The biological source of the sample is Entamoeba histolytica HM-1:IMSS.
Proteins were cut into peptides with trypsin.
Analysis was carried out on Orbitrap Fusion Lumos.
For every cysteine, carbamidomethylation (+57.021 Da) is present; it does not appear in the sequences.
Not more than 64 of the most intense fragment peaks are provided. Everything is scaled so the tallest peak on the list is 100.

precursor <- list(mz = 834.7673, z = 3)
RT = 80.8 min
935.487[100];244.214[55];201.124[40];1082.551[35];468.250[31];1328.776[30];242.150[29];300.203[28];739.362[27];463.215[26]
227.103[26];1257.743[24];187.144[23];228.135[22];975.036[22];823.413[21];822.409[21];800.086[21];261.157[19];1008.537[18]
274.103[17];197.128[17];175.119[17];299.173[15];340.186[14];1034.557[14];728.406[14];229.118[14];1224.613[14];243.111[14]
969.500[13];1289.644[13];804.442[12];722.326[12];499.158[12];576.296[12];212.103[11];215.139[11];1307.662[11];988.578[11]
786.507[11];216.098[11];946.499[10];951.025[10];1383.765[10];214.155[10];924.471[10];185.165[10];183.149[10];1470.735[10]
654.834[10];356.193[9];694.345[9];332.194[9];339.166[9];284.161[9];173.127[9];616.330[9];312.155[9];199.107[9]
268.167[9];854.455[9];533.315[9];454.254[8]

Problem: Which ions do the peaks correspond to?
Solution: 261.157 [y2 +NK] | 463.215 [y4 +SD] | 576.296 [y5 +I] | 739.362 [y6 +Y] | 1082.551 [y9 +FPV] | 229.118 [b2 +ID] | 694.345 [b6] | 822.409 [b7 +Q] | 935.487 [b8 +L] | 468.250 [b8²⁺] | 1034.557 [b9 +V] | 1307.662 [b12 +GDT] | 722.326 [y6-NH3] | 339.166 [b3-H2O] | 1289.644 [b12-H2O] | 201.124 [a2] | 274.103 [internal-GDT] | 823.413 [b7 iso1]

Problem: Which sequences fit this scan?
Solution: IDQHSIQLVGDTIFPVYISDNK
How sure: firm, 99%
Close rivals: none in contention